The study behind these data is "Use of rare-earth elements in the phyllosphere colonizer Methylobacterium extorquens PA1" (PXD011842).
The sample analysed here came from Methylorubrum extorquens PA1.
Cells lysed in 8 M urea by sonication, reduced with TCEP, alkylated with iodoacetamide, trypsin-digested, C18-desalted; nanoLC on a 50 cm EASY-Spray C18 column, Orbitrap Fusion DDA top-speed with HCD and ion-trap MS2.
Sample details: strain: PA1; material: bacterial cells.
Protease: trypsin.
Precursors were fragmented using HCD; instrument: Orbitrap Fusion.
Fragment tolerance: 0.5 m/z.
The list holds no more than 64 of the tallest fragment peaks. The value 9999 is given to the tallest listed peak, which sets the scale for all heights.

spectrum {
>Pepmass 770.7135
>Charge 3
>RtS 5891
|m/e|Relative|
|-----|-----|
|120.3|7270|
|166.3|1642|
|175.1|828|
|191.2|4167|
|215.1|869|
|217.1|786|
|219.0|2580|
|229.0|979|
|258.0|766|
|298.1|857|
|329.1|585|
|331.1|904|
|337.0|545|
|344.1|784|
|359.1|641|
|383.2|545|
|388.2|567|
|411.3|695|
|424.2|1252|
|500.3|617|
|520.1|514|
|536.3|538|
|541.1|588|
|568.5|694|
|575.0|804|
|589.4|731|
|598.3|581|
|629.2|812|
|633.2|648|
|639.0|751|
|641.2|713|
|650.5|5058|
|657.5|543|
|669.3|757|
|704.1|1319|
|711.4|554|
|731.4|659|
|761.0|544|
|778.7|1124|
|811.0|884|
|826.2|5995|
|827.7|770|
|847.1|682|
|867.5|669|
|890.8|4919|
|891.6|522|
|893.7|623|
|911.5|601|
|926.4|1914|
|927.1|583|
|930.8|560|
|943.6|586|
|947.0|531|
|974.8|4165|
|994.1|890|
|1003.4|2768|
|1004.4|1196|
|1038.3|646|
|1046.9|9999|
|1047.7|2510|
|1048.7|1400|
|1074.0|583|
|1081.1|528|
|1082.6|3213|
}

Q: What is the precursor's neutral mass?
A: Result 2309.119 Da; calc: (m/z − 1.00728) × 3.

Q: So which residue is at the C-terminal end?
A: R (arginine).

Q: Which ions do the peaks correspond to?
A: y1 (175.1), y2 (331.1), y2 2+ (166.3), y5 (650.5), y10 2+ (575.0), y12 2+ (704.1), y14 2+ (826.2), y15 2+ (890.8), y16 2+ (926.4), y17 2+ (974.8), y18 2+ (1003.4), y19 2+ (1046.9), b2 (219.0), y5-NH3 (633.2), y18-H2O 2+ (994.1), b12-H2O 2+ (629.2), a2 (191.2), immonium F (120.3)

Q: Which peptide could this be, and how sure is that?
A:
1) FASGPAEIMEEINASIGFDRR [0.99]

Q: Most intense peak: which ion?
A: m/z 1046.9, ion y19 2+, the last 19 residues (SGPAEIMEEINASIGFDRR), charge 2+.

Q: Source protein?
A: Argininosuccinate lyase (argH, A9W714), residues 10 to 30.

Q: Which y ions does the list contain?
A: y1, y2, y5, y10, y12, y14, y15, y16, y17, y18 and y19.